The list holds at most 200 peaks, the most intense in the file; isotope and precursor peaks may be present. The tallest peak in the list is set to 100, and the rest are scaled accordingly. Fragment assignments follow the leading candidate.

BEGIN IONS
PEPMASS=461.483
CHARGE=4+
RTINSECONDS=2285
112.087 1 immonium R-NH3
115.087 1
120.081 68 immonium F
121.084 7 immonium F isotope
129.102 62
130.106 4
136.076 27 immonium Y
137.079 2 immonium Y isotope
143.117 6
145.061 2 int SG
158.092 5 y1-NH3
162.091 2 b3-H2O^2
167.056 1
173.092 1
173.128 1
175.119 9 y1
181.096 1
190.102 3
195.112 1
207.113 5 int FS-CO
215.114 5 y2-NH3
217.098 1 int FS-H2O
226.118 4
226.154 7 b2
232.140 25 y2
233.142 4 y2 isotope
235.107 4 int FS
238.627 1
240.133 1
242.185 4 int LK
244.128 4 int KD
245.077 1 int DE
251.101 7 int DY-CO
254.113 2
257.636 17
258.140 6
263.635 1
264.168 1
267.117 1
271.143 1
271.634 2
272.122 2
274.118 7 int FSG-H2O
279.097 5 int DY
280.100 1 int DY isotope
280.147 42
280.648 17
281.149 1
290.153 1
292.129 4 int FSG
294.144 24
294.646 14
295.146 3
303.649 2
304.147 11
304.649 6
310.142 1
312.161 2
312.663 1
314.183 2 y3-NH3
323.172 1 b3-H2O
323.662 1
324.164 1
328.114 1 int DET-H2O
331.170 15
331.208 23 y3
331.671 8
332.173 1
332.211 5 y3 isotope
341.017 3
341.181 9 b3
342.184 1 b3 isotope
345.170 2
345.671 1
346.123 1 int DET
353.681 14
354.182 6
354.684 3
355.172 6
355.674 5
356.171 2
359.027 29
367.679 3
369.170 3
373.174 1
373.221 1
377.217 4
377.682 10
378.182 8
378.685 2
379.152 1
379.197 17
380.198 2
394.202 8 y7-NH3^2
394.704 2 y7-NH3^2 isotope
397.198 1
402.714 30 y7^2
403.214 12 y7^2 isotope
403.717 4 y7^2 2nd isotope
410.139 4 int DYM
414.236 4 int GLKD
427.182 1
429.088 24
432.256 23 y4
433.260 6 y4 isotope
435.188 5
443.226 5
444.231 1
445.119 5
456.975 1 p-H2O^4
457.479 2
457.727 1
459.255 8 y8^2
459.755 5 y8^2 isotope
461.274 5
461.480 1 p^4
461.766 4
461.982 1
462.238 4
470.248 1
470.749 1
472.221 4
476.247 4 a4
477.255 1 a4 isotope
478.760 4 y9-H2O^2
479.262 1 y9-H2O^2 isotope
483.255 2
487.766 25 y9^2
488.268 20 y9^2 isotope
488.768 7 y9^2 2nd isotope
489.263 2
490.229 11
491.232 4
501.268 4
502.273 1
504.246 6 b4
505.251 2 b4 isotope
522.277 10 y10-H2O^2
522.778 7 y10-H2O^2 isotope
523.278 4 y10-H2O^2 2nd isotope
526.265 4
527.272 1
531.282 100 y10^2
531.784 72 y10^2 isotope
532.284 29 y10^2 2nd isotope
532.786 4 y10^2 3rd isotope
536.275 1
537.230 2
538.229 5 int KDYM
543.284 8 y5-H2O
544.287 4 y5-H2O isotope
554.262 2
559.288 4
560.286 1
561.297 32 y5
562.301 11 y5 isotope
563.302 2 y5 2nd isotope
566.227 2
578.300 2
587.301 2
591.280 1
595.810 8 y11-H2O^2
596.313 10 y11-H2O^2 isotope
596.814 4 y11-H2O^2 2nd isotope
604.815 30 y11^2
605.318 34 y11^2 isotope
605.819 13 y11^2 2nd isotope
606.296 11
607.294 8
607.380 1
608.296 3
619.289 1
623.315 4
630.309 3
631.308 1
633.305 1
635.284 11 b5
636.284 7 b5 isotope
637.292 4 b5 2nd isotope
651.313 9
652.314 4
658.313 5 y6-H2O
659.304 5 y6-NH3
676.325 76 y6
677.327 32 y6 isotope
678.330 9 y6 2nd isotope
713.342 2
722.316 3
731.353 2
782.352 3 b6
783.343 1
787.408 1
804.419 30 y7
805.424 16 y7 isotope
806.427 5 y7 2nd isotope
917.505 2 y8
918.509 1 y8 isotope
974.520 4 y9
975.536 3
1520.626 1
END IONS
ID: PKDYMFSGLKDETVGR
Chance of being right: 0.98
Alternatives: none
PTMs: none
Molecular formula: C81H127N21O26S
From protein: Protein XRP2 (RP2, O75695)
Position in protein: 37-52
Order taken from the database: P1-K2

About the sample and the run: organism=Homo sapiens. The fragmentation method was HCD.